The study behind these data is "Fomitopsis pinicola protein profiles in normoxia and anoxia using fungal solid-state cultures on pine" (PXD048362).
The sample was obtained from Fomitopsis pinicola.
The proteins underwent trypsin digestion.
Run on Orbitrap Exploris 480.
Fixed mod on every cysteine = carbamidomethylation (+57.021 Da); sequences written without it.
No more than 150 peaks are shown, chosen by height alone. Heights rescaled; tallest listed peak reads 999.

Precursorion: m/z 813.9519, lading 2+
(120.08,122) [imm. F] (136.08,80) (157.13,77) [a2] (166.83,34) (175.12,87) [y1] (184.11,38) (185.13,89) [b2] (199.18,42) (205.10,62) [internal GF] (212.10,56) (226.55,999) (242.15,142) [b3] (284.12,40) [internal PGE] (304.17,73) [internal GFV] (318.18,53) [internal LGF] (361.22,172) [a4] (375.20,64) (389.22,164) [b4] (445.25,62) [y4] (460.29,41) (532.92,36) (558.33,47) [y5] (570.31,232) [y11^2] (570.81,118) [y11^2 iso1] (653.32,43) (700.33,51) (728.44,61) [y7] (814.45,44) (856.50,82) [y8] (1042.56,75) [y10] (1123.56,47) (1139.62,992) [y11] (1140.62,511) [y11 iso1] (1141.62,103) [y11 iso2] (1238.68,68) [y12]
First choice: ALGFVPGEQGLLVNGR (secure)
Modified residues: none
Elemental formula: C73H119N21O21
Calculated monoisotopic mass: 1625.8889 Da
Error: +0.2 ppm
Observed mass: 1625.889 Da